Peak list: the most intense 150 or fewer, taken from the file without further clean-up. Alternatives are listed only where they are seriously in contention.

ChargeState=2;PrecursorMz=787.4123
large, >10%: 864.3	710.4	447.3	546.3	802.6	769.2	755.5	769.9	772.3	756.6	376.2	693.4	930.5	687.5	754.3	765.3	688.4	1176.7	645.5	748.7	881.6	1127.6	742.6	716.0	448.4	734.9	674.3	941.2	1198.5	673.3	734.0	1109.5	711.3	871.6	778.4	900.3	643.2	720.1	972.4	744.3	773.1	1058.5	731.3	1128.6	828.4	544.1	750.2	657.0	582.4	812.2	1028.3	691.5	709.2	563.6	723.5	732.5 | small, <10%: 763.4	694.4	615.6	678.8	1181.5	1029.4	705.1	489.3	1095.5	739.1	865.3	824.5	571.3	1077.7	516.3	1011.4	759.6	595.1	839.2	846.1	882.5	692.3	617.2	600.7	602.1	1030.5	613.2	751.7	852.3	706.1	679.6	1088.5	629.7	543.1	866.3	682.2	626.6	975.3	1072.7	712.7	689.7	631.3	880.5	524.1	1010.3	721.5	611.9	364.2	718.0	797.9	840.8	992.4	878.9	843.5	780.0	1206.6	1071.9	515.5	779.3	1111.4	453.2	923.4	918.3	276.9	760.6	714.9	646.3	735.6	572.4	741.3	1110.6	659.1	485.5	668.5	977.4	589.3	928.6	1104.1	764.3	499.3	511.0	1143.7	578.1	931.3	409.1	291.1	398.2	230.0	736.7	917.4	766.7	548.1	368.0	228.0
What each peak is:
y1 +K(+229.16) 376.2
y2 +A 447.3
y3 +V 546.3
y5 +GA 674.3
y6 +Q 802.6
y7 +Q 930.5
y8 +Q 1058.5
y10(2+) +WE 687.5
b4 516.3
b6 +QQ 772.3
b7 +Q 900.3
b10 +GAV 1127.6
b11 +A 1198.5
b6-18 754.3
b9-17 1011.4
b10-18 1109.5
b11-17 1181.5
precursor-18(2+) 778.4
y2 M+1 448.4
b6 M+1 773.1
b10 M+1 1128.6
Candidates:
  EAWEQQQGAVAK(+229.16), probability 99%
Formula: C66[13C]4H109N18[15N]O22
Theoretical neutral mass: 1572.8099 Da
Matched intensity: 25%
Cleavages seen: 8 of 11
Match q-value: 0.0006
Taxon: Homo sapiens

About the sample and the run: The material is from Homo sapiens. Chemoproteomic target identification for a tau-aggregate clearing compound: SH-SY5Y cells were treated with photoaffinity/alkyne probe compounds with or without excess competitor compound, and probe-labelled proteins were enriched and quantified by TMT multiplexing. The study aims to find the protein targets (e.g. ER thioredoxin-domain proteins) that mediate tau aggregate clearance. Live SH-SY5Y cells treated with probe (5 µM) ± competitor (25 µM) 30 min; lysis, CuAAC click to biotin-azide, MeOH/CHCl3 precipitation, reduction/alkylation, streptavidin enrichment, on-bead trypsin digestion, TMT labelling, fractionation; Orbitrap Fusion Lumos. Sample details: strain: SH-SY5Y; material: cell lysate; extract: streptavidin enrichment of probe-labelled proteins. Proteolytic enzyme: trypsin. Fragmentation was carried out by CID, with Orbitrap Fusion Lumos as the instrument. Fragments were measured at unit resolution, so match them within 0.5 m/z.